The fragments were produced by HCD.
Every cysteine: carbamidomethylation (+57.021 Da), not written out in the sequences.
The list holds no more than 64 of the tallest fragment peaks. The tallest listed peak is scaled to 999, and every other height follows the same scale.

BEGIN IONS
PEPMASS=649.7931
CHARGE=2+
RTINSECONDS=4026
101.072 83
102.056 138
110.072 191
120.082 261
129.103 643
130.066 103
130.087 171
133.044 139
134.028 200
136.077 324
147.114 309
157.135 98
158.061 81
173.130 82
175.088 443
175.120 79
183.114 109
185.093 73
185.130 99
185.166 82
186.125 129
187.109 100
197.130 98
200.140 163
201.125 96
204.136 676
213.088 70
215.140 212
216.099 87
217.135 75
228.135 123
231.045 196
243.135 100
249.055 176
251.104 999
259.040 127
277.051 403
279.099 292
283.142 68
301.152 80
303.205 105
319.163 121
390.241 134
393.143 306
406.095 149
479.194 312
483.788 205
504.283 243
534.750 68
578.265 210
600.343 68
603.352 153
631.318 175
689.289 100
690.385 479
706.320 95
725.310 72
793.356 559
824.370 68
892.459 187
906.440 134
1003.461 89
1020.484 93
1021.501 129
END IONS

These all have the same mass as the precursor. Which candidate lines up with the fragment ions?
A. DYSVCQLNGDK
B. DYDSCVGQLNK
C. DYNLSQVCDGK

DYNLSQVCDGK, listed as C. The matched b and y ions number 4 for A, 3 for B and 11 for C.

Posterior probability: 0.99
Fragment matches: 147.11: y1 | 204.14: y2 | 319.16: y3 | 479.19: y4 | 578.27: y5 | 706.32: y6 | 793.36: y7 | 906.44: y8 | 1020.48: y9 | 279.10: b2 | 393.14: b3 | 129.10: y1-H2O | 130.09: y1-NH3 | 186.13: y2-H2O | 187.11: y2-NH3 | 301.15: y3-H2O | 1003.46: y9-NH3 | 251.10: a2 | 173.13: int LS-CO | 183.11: int LS-H2O | 200.14: int NL-CO | 201.13: int LS | 216.10: int SQ | 228.14: int NL | 101.07: Imm-Q | 133.04: Imm-C(cam) | 136.08: Imm-Y